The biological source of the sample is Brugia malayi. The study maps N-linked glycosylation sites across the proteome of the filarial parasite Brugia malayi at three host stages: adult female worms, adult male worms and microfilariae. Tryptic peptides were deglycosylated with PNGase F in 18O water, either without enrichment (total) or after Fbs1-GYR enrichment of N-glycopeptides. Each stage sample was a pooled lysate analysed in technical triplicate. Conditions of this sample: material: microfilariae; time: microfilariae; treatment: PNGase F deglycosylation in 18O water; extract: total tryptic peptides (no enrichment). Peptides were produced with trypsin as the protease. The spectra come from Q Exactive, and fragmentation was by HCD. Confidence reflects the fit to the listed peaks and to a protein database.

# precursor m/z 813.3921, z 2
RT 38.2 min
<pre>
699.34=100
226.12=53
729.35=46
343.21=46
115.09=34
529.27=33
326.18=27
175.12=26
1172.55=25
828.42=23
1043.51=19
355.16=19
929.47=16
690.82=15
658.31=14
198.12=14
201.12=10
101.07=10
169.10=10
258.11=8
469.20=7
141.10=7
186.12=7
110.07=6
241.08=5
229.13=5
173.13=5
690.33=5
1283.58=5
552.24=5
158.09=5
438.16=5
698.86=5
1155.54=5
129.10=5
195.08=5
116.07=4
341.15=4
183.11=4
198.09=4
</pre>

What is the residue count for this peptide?
Residues: 15.

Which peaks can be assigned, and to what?
y1 175.12 | y3 343.21 | y5 529.27 | y6 658.31 | y7 729.35 | y8 828.42 | y9 929.47 | y10 1043.51 | y11 1172.55 | y13++ 699.34 | b12 1283.58 | y1-NH3 158.09 | y2-NH3 229.13 | y3-NH3 326.18 | y11-NH3 1155.54 | y13-H2O++ 690.33 | y13-NH3++ 690.82 | a2 201.12 | internal-PA-CO 141.10 | internal-PA 169.10 | internal-PQ-CO 198.12 | internal-PQ 226.12 | internal-QE 258.11 | internal-DPQ 341.15 | internal-PQE 355.16 | internal-PQEN 469.20 | imm(Q) 101.07

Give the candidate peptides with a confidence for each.
#1 IDPQENTVAEGEPAR, confident